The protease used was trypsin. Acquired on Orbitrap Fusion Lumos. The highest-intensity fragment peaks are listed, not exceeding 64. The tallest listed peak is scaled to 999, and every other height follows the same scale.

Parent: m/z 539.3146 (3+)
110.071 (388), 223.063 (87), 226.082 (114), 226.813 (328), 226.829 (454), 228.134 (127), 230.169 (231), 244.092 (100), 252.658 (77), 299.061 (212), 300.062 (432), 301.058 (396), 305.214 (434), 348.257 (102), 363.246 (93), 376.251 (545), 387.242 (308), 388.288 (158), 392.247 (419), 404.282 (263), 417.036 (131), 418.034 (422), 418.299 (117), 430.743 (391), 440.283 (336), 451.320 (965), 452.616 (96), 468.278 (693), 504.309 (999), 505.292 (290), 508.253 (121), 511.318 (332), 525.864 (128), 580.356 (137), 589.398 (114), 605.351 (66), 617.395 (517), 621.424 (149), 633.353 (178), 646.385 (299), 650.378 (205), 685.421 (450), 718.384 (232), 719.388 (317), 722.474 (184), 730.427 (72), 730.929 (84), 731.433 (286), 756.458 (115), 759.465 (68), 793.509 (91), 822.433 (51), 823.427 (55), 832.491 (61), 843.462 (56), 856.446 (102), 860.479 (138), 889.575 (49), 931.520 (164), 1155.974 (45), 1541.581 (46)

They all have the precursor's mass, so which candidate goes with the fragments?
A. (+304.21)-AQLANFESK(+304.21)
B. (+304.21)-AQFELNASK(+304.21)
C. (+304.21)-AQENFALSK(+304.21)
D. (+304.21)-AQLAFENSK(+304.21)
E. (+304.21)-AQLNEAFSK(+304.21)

E fits best. Matching b and y ions: 4 for A, 3 for B, 5 for C, 4 for D and 9 for E.

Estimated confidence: 0.99
Peaks accounted for: b2 (504.309) | y1 (451.320) | b1 (376.251) | b3 (617.395) | y3 (685.421) | tag ion (305.214) | b4 (731.433) | b6 (931.520) | b5 (860.479) | y4 (756.458) | a3 (589.398) | a1 (348.257) | b5-NH3 (843.462)
Likely interfering peptide: (+304.21)-GVGQIHPIFADR [z=3] - y4 (508.253) | b4 (646.385) | y6 (718.384) | b5 (759.465)